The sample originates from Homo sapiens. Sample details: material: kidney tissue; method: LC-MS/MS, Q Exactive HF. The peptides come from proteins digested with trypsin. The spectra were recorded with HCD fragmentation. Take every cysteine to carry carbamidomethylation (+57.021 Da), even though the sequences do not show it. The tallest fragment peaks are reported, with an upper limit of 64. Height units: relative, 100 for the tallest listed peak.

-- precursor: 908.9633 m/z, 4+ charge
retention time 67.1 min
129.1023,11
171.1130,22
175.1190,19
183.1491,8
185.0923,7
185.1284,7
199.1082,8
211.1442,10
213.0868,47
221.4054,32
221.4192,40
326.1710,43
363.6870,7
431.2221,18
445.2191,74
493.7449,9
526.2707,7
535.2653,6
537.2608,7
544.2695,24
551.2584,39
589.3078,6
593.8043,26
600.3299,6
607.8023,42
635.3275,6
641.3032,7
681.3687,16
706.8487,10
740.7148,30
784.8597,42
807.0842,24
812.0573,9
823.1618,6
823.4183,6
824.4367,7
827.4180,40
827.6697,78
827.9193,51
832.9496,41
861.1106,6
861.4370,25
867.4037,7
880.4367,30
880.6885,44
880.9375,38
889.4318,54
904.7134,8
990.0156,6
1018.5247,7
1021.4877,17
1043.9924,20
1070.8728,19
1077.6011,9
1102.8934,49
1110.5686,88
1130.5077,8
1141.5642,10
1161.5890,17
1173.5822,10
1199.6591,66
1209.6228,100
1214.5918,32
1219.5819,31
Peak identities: [(171.1130, "internal PT-CO"), (175.1190, "y1"), (183.1491, "a2"), (185.0923, "internal PS"), (199.1082, "internal PT"), (211.1442, "b2"), (213.0868, "internal PD"), (326.1710, "b3"), (526.2707, "b9++"), (589.3078, "internal PPKHE"), (600.3299, "y10++"), (607.8023, "b10++"), (681.3687, "y5"), (706.8487, "b12++"), (740.7148, "y19+++"), (824.4367, "y14-NH3++"), (827.4180, "y28++++"), (827.6697, "y28++++ iso1"), (827.9193, "y28++++ iso2"), (832.9496, "y14++"), (861.1106, "y22+++"), (880.4367, "y30++++"), (880.6885, "y30++++ iso1"), (880.9375, "y30++++ iso2"), (990.0156, "y16++"), (1018.5247, "y17++"), (1102.8934, "y28+++"), (1110.5686, "y19++"), (1173.5822, "y30+++"), (1199.6591, "y10"), (1209.6228, "y21++"), (1214.5918, "b10")]
Call: IPDPPKHEHYPTPSGWQPPRDPPPNLPYFVR with an M+1 precursor
ID confidence: 0.90
PTMs: none
Theoretical neutral mass: 3630.8161 Da
From protein: Large ribosomal subunit protein mL49 (MRPL49, Q13405)
Position in protein: 57-87
Neutral mass: 3631.824 Da (M+1 peak)